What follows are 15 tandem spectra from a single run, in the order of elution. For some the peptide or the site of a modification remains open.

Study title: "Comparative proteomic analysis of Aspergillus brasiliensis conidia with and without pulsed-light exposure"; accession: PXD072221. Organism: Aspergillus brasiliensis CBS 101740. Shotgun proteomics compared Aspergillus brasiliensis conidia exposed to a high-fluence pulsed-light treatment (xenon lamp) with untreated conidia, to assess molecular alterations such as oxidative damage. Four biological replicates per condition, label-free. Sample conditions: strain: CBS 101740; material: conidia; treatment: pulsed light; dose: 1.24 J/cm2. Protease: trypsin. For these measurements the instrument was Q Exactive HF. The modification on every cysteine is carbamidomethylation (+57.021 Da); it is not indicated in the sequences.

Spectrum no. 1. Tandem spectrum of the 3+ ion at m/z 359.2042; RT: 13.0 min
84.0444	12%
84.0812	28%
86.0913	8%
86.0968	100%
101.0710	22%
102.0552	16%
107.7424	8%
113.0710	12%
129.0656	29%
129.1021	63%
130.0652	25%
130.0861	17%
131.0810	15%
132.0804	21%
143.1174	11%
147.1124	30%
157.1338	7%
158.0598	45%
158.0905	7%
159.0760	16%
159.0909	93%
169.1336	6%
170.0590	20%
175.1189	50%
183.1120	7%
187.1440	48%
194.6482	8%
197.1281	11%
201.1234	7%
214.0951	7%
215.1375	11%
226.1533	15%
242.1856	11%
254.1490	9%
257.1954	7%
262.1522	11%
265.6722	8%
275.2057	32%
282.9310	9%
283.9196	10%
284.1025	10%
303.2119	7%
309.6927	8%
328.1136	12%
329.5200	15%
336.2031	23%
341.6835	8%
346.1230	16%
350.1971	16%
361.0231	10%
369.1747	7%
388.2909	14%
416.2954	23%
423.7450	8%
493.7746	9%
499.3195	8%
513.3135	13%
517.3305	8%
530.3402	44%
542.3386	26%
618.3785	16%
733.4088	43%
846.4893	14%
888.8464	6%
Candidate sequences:
1. AGTLDTEIKK [0.99]
Mods: none | Mass error: -1.2 ppm | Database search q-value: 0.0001
Peaks accounted for:
| m/z | ion |
|---|---|
| 84.0444 | imm. E-H2O |
| 84.0812 | imm. K-NH3 |
| 86.0968 | imm. L/I |
| 101.0710 | a2+ |
| 102.0552 | imm. E |
| 129.0656 | b2+ |
| 129.1021 | y1-H2O+ |
| 130.0861 | y1-NH3+ |
| 147.1124 | y1+ |
| 194.6482 | y3++ |
| 257.1954 | y2-H2O+ |
| 275.2057 | y2+ |
| 309.6927 | y5++ |
| 328.1136 | int DTE-H2O |
| 346.1230 | int DTE |
| 388.2909 | y3+ |
| 423.7450 | y7++ |
| 493.7746 | y9-H2O++ |
| 499.3195 | y4-H2O+ |
| 517.3305 | y4+ |
| 618.3785 | y5+ |
| 733.4088 | y6+ |
| 846.4893 | y7+ |

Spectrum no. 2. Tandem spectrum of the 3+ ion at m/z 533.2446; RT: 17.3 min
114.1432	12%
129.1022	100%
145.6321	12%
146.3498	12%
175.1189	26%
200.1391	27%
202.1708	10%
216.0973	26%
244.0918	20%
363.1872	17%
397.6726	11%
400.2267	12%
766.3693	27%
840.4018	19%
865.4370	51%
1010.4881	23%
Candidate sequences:
1. NETNEGLDDNHALR [0.90]
Mods: none | Mass error: -0.5 ppm | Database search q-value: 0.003
Peaks accounted for:
| m/z | ion |
|---|---|
| 175.1189 | y1+ |
| 216.0973 | a2+ |
| 244.0918 | b2+ |
| 363.1872 | y6++ |
| 840.4018 | y7+ |
| 1010.4881 | y9+ |

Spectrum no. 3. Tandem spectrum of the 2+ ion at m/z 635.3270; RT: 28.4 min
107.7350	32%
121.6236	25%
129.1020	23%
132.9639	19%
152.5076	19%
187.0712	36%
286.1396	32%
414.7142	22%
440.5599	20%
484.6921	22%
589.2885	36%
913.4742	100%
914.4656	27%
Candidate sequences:
1. GEVAPLNPTESR [0.90]
Mods: none | Mass error: +2.7 ppm | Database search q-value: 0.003
Peaks accounted for:
| m/z | ion |
|---|---|
| 187.0712 | b2+ |
| 286.1396 | b3+ |
| 589.2885 | y5+ |
| 913.4742 | y8+ |

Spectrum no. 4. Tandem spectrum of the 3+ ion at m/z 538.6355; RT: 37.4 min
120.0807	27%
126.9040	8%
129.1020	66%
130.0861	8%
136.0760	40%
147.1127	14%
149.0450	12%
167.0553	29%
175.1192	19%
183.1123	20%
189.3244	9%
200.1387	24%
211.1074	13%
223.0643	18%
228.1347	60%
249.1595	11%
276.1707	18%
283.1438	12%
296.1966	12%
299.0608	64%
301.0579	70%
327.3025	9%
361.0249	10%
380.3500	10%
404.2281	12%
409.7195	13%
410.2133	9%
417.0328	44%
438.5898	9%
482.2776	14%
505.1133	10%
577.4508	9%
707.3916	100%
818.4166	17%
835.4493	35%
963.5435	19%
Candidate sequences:
1. LNLYFKQPNLHAR [0.90]
Mods: none | Mass error: +0.5 ppm | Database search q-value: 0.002
Peaks accounted for:
| m/z | ion |
|---|---|
| 120.0807 | imm. F |
| 136.0760 | imm. Y |
| 175.1192 | y1+ |
| 200.1387 | a2+ |
| 211.1074 | b2-NH3+ |
| 228.1347 | b2+ |
| 276.1707 | int FK |
| 404.2281 | int FKQ |
| 409.7195 | y7-NH3++ |
| 482.2776 | y8++ |
| 707.3916 | y6+ |
| 818.4166 | y7-NH3+ |
| 835.4493 | y7+ |
| 963.5435 | y8+ |

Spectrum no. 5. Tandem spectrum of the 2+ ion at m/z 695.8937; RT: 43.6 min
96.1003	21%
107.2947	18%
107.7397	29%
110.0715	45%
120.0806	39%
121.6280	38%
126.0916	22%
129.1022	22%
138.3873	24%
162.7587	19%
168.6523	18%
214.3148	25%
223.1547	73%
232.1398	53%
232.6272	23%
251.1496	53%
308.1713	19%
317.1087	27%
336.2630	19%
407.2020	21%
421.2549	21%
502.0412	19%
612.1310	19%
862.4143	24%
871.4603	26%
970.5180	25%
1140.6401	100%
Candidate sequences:
1. HIGIVSAGLVPDGR [0.90]
Mods: none | Mass error: -0.0 ppm | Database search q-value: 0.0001
Peaks accounted for:
| m/z | ion |
|---|---|
| 110.0715 | imm. H |
| 223.1547 | a2+ |
| 232.1398 | y2+ |
| 251.1496 | b2+ |
| 308.1713 | b3+ |
| 421.2549 | b4+ |
| 871.4603 | y9+ |
| 1140.6401 | y12+ |

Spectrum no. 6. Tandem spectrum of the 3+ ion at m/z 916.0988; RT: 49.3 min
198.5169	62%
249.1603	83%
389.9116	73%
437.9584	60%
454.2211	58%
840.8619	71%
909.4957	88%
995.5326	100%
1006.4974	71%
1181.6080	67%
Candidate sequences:
1. YIGHVAHEVEEGEDDASGTYVEVLK [0.60]
Peaks accounted for:
| m/z | ion |
|---|---|
| 249.1603 | a2+ |
| 454.2211 | b8++ |
| 840.8619 | b15++ |
| 995.5326 | y9+ |
| 1006.4974 | b9+ |
| 1181.6080 | y11+ |

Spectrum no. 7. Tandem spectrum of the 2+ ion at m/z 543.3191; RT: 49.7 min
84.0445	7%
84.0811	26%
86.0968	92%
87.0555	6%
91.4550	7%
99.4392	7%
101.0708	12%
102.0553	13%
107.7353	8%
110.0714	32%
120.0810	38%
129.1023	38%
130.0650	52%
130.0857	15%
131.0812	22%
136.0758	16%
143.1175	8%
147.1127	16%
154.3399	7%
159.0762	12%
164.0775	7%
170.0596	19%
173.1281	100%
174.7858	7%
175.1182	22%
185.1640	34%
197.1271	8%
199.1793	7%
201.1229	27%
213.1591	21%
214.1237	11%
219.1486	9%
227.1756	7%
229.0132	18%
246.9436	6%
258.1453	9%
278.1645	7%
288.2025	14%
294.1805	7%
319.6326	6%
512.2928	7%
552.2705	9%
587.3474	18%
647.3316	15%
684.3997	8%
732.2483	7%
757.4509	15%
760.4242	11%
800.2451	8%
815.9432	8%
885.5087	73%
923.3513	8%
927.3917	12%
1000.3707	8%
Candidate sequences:
1. TVGAGIGIELR [0.99]
Mods: none | Mass error: -0.4 ppm | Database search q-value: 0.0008
Peaks accounted for:
| m/z | ion |
|---|---|
| 84.0445 | imm. E-H2O |
| 86.0968 | imm. L/I |
| 102.0553 | imm. E |
| 173.1281 | a2+ |
| 175.1182 | y1+ |
| 201.1229 | b2+ |
| 258.1453 | b3+ |
| 288.2025 | y2+ |
| 294.1805 | y5++ |
| 587.3474 | y5+ |
| 757.4509 | y7+ |
| 885.5087 | y9+ |

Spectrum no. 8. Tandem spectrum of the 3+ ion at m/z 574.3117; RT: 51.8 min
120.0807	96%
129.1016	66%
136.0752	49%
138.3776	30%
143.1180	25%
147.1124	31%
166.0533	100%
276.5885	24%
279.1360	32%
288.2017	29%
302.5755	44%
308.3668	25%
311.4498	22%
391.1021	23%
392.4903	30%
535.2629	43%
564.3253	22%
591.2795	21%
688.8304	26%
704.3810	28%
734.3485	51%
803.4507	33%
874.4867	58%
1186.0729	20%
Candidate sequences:
1. HVSPNAQIAVLSDLEK [0.90]
Mods: none | Mass error: -1.3 ppm | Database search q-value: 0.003
Peaks accounted for:
| m/z | ion |
|---|---|
| 129.1016 | y1-H2O+ |
| 147.1124 | y1+ |
| 535.2629 | b5+ |
| 704.3810 | y6+ |
| 803.4507 | y7+ |
| 874.4867 | y8+ |

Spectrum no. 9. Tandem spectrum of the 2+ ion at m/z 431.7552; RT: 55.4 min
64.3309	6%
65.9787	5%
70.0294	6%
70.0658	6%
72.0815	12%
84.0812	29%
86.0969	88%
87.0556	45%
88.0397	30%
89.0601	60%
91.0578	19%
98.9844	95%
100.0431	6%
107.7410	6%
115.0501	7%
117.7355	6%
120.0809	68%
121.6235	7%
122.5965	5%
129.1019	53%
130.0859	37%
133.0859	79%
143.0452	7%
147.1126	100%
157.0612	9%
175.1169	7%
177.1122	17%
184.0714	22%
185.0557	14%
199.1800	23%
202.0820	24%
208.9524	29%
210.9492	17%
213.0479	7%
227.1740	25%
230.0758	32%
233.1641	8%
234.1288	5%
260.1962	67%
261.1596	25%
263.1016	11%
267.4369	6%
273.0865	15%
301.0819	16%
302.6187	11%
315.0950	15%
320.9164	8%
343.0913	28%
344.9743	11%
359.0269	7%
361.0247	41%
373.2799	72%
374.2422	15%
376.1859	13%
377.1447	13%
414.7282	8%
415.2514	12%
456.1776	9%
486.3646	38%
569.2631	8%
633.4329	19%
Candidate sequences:
1. NDFILLK [0.98]
Mods: none | Mass error: -0.2 ppm | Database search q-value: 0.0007
Peaks accounted for:
| m/z | ion |
|---|---|
| 84.0812 | imm. K-NH3 |
| 86.0969 | imm. L/I |
| 87.0556 | a1+ |
| 88.0397 | imm. D |
| 120.0809 | imm. F |
| 129.1019 | y1-H2O+ |
| 130.0859 | y1-NH3+ |
| 147.1126 | y1+ |
| 199.1800 | int IL-CO |
| 202.0820 | a2+ |
| 213.0479 | b2-NH3+ |
| 227.1740 | int IL |
| 230.0758 | b2+ |
| 233.1641 | int FI-CO |
| 260.1962 | y2+ |
| 261.1596 | int FI |
| 263.1016 | int DF |
| 373.2799 | y3+ |
| 374.2422 | int FIL |
| 376.1859 | int DFI |
| 377.1447 | b3+ |
| 486.3646 | y4+ |
| 633.4329 | y5+ |

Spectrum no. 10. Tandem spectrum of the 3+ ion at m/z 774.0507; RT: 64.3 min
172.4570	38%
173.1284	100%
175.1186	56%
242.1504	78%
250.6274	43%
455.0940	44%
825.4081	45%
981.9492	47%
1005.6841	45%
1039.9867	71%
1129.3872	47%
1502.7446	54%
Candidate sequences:
1. LQGWSVFSTSNKDANVYFTR [0.60]
Peaks accounted for:
| m/z | ion |
|---|---|
| 175.1186 | y1+ |
| 242.1504 | b2+ |
| 825.4081 | y14++ |
| 1039.9867 | y18++ |
| 1502.7446 | y13+ |

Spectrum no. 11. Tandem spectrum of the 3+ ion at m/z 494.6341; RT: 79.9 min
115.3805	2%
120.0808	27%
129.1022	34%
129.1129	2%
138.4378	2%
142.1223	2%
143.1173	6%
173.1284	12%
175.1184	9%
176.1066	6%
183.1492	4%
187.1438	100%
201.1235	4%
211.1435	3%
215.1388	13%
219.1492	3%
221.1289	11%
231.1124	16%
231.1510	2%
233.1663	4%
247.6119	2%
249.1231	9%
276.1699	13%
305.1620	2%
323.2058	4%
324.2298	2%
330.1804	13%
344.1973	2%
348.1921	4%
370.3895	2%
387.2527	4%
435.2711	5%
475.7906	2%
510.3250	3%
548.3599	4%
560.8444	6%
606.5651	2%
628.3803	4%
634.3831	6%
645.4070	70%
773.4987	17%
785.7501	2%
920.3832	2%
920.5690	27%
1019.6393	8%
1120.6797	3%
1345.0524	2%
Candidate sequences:
1. TLFTVFKPLLFR [0.99]
Mods: none | Mass error: -0.1 ppm | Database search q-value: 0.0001
Peaks accounted for:
| m/z | ion |
|---|---|
| 120.0808 | imm. F |
| 129.1129 | imm. R |
| 173.1284 | int TV-CO |
| 175.1184 | y1+ |
| 183.1492 | int PL-CO |
| 187.1438 | a2+ |
| 201.1235 | int TV |
| 211.1435 | int PL |
| 215.1388 | b2+ |
| 221.1289 | int FT-CO |
| 231.1124 | int FT-H2O |
| 249.1231 | int FT |
| 276.1699 | int FK |
| 305.1620 | y2-NH3+ |
| 323.2058 | y5++ |
| 324.2298 | int PLL |
| 330.1804 | int FTV-H2O |
| 344.1973 | b3-H2O+ |
| 348.1921 | int FTV |
| 387.2527 | y6++ |
| 435.2711 | y3+ |
| 510.3250 | y8++ |
| 548.3599 | y4+ |
| 560.8444 | y9++ |
| 628.3803 | y5-NH3+ |
| 634.3831 | y10++ |
| 645.4070 | y5+ |
| 773.4987 | y6+ |
| 920.5690 | y7+ |
| 1019.6393 | y8+ |
| 1120.6797 | y9+ |

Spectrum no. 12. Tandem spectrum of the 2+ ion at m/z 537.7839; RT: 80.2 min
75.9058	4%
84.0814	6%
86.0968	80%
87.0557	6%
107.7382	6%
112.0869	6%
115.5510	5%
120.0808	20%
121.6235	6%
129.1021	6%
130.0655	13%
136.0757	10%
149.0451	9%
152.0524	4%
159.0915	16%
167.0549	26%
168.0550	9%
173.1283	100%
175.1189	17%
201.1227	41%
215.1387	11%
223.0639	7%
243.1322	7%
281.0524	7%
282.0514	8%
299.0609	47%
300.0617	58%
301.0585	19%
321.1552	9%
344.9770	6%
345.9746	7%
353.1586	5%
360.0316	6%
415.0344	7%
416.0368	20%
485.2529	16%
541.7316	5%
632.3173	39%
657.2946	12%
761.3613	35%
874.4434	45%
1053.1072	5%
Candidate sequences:
1. SLLEFFYR [0.99]
Mods: none | Mass error: -1.2 ppm | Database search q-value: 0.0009
Peaks accounted for:
| m/z | ion |
|---|---|
| 86.0968 | imm. L/I |
| 112.0869 | imm. R-NH3 |
| 120.0808 | imm. F |
| 136.0757 | imm. Y |
| 173.1283 | a2+ |
| 175.1189 | y1+ |
| 201.1227 | b2+ |
| 215.1387 | int LE-CO |
| 243.1322 | int LE |
| 321.1552 | y2-NH3+ |
| 485.2529 | y3+ |
| 632.3173 | y4+ |
| 761.3613 | y5+ |
| 874.4434 | y6+ |

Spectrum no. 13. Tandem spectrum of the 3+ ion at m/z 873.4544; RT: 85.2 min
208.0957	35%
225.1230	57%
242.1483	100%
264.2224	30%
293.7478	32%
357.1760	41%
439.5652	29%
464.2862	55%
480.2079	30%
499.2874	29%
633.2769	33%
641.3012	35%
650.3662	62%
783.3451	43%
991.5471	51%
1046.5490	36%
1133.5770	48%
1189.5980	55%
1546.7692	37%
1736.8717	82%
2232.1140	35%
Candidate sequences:
1. LQDAVFAHPTFAESLNNLWGFLK [0.90]
Mods: none | Mass error: +3.2 ppm | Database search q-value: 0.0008
Peaks accounted for:
| m/z | ion |
|---|---|
| 225.1230 | b2-NH3+ |
| 242.1483 | b2+ |
| 357.1760 | b3+ |
| 464.2862 | y4+ |
| 650.3662 | y5+ |
| 991.5471 | y8+ |
| 1046.5490 | y18++ |
| 1736.8717 | y15+ |

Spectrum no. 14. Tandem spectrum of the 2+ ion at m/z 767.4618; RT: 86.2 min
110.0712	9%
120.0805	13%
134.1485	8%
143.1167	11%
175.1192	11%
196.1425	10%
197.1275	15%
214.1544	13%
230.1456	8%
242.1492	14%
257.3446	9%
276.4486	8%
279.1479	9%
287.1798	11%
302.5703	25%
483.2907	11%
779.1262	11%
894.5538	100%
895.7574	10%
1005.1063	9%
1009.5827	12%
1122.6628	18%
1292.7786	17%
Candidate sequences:
1. QLGILDPWLLPLR [0.90]
Mods: none | Mass error: +0.8 ppm | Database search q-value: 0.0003
Peaks accounted for:
| m/z | ion |
|---|---|
| 175.1192 | y1+ |
| 214.1544 | a2+ |
| 242.1492 | b2+ |
| 894.5538 | y7+ |
| 1009.5827 | y8+ |
| 1122.6628 | y9+ |
| 1292.7786 | y11+ |

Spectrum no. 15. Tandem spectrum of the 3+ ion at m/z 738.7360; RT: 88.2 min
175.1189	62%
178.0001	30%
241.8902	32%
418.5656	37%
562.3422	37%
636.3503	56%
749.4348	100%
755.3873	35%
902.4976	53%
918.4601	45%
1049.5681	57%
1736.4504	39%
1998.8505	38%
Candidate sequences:
1. QLILDGDYYLATVLSSTLTK [0.60]
Peaks accounted for:
| m/z | ion |
|---|---|
| 636.3503 | y6+ |
| 749.4348 | y7+ |
| 755.3873 | b7+ |
| 918.4601 | b8+ |